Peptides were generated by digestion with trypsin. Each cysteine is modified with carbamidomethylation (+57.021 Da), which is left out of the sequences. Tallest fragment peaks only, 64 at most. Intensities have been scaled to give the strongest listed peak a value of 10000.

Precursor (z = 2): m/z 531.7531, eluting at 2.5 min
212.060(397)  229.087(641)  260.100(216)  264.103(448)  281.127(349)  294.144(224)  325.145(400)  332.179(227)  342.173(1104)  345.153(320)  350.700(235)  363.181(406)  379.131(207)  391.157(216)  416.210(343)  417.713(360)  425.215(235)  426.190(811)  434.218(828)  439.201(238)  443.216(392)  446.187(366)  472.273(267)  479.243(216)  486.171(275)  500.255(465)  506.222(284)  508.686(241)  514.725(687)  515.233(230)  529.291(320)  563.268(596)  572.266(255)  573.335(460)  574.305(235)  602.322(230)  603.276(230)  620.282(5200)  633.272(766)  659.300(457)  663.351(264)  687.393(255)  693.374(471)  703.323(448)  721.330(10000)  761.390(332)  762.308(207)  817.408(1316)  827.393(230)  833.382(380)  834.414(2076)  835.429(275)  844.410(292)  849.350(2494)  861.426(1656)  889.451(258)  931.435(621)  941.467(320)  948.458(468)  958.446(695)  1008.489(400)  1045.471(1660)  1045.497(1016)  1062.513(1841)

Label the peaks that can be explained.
{"y3 +SEK": 363.181, "y4 +A": 434.218, "y5 +E": 563.268, "y6 +G": 620.282, "y7 +T": 721.330, "y8 +I": 834.414, "y8^2": 417.713, "y9 +N": 948.458, "b2 +NN": 229.087, "b3 +I": 342.173, "b4 +T": 443.216, "b5 +G": 500.255, "y4-H2O": 416.210, "y7-H2O": 703.323, "y8-NH3": 817.408, "y9-NH3": 931.435, "b3-NH3": 325.145, "b4-H2O": 425.215, "b4-NH3": 426.190}

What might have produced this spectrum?
NNITGEASEK
Assignment confidence: 99%